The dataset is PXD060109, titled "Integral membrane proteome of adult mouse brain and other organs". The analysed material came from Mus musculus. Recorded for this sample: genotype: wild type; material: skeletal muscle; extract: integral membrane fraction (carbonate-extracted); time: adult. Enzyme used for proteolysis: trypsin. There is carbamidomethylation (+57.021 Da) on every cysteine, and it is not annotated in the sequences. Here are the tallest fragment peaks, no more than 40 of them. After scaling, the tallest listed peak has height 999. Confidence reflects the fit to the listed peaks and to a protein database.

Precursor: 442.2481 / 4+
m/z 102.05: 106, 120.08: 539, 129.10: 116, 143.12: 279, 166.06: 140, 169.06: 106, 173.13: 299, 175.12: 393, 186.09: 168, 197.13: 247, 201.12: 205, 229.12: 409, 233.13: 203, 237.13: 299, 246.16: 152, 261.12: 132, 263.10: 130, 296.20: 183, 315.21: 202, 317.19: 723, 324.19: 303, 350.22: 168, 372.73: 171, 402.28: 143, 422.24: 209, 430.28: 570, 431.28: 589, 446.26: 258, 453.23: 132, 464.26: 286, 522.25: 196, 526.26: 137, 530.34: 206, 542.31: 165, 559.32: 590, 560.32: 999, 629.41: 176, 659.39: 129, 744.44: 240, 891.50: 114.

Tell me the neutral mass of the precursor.
The value is 1764.963 Da, the product of (m/z − 1.00728) and 4.

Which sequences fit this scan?
VHINPNSLFDVQVKR [99%]

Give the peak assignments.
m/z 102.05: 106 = ?, 120.08: 539 = imm F, 129.10: 116 = ?, 143.12: 279 = ?, 166.06: 140 = ?, 169.06: 106 = ?, 173.13: 299 = ?, 175.12: 393 = y1, 186.09: 168 = ?, 197.13: 247 = ?, 201.12: 205 = ?, 229.12: 409 = ?, 233.13: 203 = ?, 237.13: 299 = b2, 246.16: 152 = ?, 261.12: 132 = ?, 263.10: 130 = ?, 296.20: 183 = ?, 315.21: 202 = y5(2+), 317.19: 723 = ?, 324.19: 303 = ?, 350.22: 168 = b3, 372.73: 171 = ?, 402.28: 143 = y3, 422.24: 209 = ?, 430.28: 570 = ?, 431.28: 589 = ?, 446.26: 258 = y7(2+), 453.23: 132 = ?, 464.26: 286 = b4, 522.25: 196 = ?, 526.26: 137 = ?, 530.34: 206 = y4, 542.31: 165 = ?, 559.32: 590 = ?, 560.32: 999 = ?, 629.41: 176 = y5, 659.39: 129 = ?, 744.44: 240 = y6, 891.50: 114 = y7.